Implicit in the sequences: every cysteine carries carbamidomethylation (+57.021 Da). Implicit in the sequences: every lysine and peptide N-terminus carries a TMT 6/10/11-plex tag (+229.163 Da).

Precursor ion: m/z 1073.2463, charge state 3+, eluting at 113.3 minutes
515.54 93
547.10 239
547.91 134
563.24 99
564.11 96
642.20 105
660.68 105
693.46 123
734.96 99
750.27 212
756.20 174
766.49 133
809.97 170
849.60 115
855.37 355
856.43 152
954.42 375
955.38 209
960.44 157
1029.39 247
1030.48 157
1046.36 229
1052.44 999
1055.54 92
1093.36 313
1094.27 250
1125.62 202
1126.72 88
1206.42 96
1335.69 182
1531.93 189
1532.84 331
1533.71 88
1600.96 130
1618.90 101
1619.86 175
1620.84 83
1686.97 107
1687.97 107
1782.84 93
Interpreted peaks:
| m/z | ion |
|---|---|
| 547.10 | y10++ |
| 642.20 | b4 |
| 693.46 | y6 |
| 750.27 | y7 |
| 756.20 | b5 |
| 766.49 | y14++ |
| 809.97 | y15++ |
| 849.60 | y8 |
| 855.37 | b6 |
| 856.43 | b6 iso1 |
| 954.42 | b7 |
| 955.38 | b7 iso1 |
| 1093.36 | y10 |
| 1094.27 | y10 iso1 |
| 1125.62 | b9 |
| 1126.72 | b9 iso1 |
| 1206.42 | y11 |
| 1335.69 | b11 |
| 1531.93 | y14 |
| 1618.90 | y15 |
| 1686.97 | b14 |
| 1687.97 | b14 iso1 |
Ranking:
1) ADIINVVNGPITYSPDILPM[Oxidation]VGPHQGVR (confident, 99%)
Chemical formula: C141[13C]4H234N37[15N]O42S
Theoretical neutral mass: 3216.7168 Da
Precursor error: +0.1 ppm
Explained intensity: 54%
Backbone bonds with an ion: 13 of 27
Protein match: Dimethylglycine dehydrogenase, mitochondrial (Dmgdh, Q9DBT9)
Organism: Mus musculus
Observed mass: 3216.717 Da
Stretches of unproven order: A1-I4, N8-G9, P10-I11, T12-Y13, P15-I17, P19-M20, P23-R28

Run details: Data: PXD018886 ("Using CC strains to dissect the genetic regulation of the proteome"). Source organism: Mus musculus. Experimental condition: material: liver; strain: Collaborative Cross inbred strains (mixed); mixed: 10 Collaborative Cross mice of both sexes plus pooled reference channel. Enzyme used for proteolysis: trypsin. Recorded with CID fragmentation (instrument: Orbitrap Fusion Lumos). Fragment masses are of low resolution, good to about 0.5 m/z.